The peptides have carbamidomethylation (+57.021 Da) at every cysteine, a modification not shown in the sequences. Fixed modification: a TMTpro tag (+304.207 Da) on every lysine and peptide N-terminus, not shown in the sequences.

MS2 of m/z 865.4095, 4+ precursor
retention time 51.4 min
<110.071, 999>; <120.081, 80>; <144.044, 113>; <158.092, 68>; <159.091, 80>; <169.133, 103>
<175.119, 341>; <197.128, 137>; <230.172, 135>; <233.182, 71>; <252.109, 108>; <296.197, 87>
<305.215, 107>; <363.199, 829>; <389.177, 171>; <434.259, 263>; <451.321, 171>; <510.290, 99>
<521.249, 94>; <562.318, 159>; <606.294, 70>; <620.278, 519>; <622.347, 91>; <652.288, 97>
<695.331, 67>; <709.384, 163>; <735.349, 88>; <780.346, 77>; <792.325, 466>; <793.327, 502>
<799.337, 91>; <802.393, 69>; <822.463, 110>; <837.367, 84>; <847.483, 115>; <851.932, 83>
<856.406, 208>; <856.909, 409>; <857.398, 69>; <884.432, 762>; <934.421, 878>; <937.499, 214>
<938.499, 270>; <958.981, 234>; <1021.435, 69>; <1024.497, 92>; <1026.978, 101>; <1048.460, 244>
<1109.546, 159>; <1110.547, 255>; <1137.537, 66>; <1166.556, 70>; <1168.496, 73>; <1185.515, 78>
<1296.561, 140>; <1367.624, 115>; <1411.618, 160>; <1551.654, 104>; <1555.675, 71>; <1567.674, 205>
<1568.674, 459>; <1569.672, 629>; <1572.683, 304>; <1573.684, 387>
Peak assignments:
| m/z | ion |
|---|---|
| 175.12 | y(1) |
| 521.25 | y(5) |
| 652.29 | y(6) |
| 780.35 | y(7) |
| 837.37 | y(8) |
| 934.42 | y(9) |
| 1048.46 | y(10) |
| 1185.52 | y(11) |
| 1411.62 | y(13) |
| 884.43 | b(5) |
| 802.39 | b(12)++ |
| 851.93 | b(13)++ |
| 958.98 | b(15)++ |
| 1024.50 | b(16)++ |
| 1137.54 | b(18)++ |
| 158.09 | y(1)-NH3 |
| 1168.50 | y(11)-NH3 |
| 1296.56 | y(12)-H2O |
| 695.33 | b(10)-H2O++ |
| 296.20 | int PVV |
| 510.29 | int PVVVD |
| 110.07 | Imm-H |
| 120.08 | Imm-F |
| 305.22 | whole tag |
Suggested sequence: STEFDPTTSHPVVVDMPEHNPGQMGGTMR
Match probability: 99%
Other possibilities: none
Elemental formula: C140[13C]7H229N39[15N]2O49S3
Monoisotopic mass: 3457.6026 Da
Precursor error: +1.8 ppm
Share of listed intensity explained: 37%
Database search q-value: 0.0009
Observed mass: 3457.609 Da
Order taken from the database: S1-D5, P6-V12, V14-D15, P17-E18, G25-M28

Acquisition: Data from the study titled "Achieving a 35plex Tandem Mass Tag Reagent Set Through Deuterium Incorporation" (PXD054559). The analysed material came from Homo sapiens. Sample details: material: cells. Digestion enzyme: trypsin. Fragmentation = HCD.